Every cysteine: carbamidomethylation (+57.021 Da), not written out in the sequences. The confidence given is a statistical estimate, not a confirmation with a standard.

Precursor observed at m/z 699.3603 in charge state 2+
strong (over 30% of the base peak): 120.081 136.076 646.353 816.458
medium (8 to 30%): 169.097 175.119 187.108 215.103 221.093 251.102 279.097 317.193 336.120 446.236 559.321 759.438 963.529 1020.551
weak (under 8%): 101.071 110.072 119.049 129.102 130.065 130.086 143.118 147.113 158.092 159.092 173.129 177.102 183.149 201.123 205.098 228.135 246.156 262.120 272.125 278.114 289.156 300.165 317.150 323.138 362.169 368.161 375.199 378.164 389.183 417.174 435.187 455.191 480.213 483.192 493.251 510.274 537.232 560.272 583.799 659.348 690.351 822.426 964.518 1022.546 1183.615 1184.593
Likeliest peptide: VDYGFGLSLEAAR
Assignment confidence: confident, 99%
Modifications: none
Elemental formula: C63H96N16O20
Error: +5.3 ppm
Bonds covered: 11 of 12
Protein: BCL11 transcription factor A (BCL11A, Q9H165)
Position in protein: 511-523
Protein's organism: Homo sapiens
Neutral mass: 1396.706 Da
Peak labels: immonium F (120.081), immonium Y (136.076), y1-17 (158.092), int. LS-28 (173.129), y1 (175.119), int. GF-28 (177.102), a2 (187.108), int. LS (201.123), int. GF (205.098), b2 (215.103), int. YG (221.093), y2 (246.156), int. DY-28 (251.102), int. GFG (262.120), int. EAA (272.125), int. DY (279.097), y3-17 (300.165), y3 (317.193), int. DYG (336.120), int. YGF (368.161), b3 (378.164), b4-18 (417.174), b4 (435.187), y4 (446.236), y5 (559.321), y11-17^2+ (583.799), y6 (646.353), prec-18^2+ (690.351), y7 (759.438), y8 (816.458), y9 (963.529), y10 (1020.551), y11 (1183.615)

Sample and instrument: Source species: Homo sapiens. The enzyme used for digestion was trypsin. Fragmentation type: HCD.